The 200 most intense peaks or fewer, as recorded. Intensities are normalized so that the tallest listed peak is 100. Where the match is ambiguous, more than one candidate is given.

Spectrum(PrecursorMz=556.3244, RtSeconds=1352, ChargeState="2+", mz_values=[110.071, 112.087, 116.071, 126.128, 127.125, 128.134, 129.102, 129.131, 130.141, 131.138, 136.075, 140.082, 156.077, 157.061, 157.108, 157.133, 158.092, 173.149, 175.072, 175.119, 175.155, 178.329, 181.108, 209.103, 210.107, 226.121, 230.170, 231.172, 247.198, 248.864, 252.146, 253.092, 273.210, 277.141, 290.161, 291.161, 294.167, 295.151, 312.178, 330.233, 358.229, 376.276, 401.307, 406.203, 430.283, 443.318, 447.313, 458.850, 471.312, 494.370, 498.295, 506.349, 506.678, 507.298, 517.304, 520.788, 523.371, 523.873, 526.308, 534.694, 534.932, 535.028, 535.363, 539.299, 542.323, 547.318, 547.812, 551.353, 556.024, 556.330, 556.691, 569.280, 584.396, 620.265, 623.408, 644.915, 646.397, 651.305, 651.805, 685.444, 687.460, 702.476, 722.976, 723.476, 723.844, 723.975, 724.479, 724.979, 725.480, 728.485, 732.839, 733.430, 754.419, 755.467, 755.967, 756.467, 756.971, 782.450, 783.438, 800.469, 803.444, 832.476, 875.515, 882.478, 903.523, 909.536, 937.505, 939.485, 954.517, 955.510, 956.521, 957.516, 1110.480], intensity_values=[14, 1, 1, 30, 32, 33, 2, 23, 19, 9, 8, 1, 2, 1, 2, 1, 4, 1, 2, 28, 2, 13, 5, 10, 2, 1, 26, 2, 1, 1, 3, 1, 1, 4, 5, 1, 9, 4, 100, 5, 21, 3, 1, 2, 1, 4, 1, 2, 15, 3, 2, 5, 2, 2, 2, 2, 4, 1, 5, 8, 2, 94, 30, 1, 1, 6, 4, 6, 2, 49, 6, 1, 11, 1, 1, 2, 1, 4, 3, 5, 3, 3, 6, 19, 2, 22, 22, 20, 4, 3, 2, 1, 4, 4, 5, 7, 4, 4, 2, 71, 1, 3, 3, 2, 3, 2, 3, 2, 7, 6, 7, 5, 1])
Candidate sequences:
1. [TMT6plex]-QIITDHR [98%]
Molecular formula: C45[13C]4H83N14[15N]O14; Mass error: -0.5 ppm; Share of listed intensity explained: 49%; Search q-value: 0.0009; From protein: Translation initiation factor eIF2B subunit beta (EIF2B2, P49770); Species: Homo sapiens
Peak assignments:
175.119 → y1 +R
312.178 → y2 +H
754.419 → y6
358.229 → b1 +[TMT6plex]-Q
471.312 → b2 +I
584.396 → b3 +I
685.444 → b4 +T
800.469 → b5 +D
157.108 → y1-H2O
158.092 → y1-NH3
294.167 → y2-H2O
295.151 → y2-NH3
783.438 → b5-NH3
330.233 → a1
443.318 → a2
547.318 → p-H2O++
547.812 → p-NH3++
253.092 → int(DH)
110.071 → immonium H
112.087 → immonium R-NH3
230.170 → tag ion
126.128 → reporter ion
127.125 → reporter ion
128.134 → reporter ion
129.131 → reporter ion
130.141 → reporter ion
131.138 → reporter ion
231.172 → tag ion isotope

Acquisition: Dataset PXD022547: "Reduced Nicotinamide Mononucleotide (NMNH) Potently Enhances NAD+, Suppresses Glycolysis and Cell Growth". Organism(s): Homo sapiens. Recorded for this sample: material: cultured cells. The enzyme used for digestion was trypsin. Measured on Orbitrap Fusion Lumos (HCD).